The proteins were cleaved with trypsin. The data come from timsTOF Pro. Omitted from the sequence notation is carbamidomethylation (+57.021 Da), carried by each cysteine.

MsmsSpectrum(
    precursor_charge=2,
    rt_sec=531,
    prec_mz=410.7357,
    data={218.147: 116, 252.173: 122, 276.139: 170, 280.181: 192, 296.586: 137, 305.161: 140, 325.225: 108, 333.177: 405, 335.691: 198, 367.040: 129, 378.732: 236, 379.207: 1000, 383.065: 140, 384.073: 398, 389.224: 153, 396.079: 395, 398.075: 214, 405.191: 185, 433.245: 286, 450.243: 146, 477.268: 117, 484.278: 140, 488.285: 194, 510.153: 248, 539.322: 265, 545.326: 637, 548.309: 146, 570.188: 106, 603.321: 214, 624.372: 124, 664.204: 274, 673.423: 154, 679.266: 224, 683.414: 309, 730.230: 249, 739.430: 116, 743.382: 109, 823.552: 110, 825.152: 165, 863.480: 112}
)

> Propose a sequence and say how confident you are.
M[+15.9949]KLVDAK
Est. probability: 95%

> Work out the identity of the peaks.
218.147 → y2+
276.139 → b2+
325.225 → b3-CH4SO+
333.177 → y3+
378.732 → precursor-CH4SO++
389.224 → b3+
488.285 → b4+
539.322 → b5-CH4SO+
545.326 → y5+
603.321 → b5+
673.423 → y6+

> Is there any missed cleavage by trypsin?
1 left uncut: after K2.

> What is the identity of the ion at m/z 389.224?
m/z 389.224 is labelled b3+, which refers to the first 3 residues (MKL), charge 1+.

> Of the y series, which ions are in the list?
y2, y3, y5 and y6.